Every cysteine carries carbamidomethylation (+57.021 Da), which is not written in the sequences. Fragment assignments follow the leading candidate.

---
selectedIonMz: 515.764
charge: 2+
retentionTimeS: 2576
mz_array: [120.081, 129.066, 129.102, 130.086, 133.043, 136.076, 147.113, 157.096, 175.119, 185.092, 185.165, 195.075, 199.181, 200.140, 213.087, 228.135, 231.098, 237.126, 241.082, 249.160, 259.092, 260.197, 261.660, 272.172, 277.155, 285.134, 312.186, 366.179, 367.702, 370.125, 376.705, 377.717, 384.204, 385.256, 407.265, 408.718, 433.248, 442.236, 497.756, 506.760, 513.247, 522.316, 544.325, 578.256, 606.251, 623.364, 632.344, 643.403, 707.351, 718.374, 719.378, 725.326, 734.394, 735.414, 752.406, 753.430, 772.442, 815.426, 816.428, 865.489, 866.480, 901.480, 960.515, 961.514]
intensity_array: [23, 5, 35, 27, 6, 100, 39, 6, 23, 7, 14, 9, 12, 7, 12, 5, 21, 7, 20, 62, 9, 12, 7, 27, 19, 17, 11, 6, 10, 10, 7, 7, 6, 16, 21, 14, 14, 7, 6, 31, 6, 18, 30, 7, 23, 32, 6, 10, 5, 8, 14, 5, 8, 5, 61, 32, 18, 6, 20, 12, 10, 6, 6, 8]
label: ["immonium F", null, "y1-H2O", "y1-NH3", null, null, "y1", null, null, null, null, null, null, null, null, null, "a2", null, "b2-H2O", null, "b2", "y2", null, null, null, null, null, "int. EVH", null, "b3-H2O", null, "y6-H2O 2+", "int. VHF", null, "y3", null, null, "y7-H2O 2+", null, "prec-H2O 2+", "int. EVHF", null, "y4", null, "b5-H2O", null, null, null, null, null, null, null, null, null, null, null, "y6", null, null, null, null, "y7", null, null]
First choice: EEEVHFLK (secure, 99%)
Molecular formula: C47H71N11O15; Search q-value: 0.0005; Protein: C-type lectin domain-containing protein (LOC127366840, A0A8C4DX03); Peptide ends: one end was not made by the enzyme; Residues whose order the peaks leave open: E3-V4

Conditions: Sample: Dicentrarchus labrax. Experimental condition: material: blood serum. Peptides were produced with trypsin as the protease. Acquisition instrument: Orbitrap Exploris 480.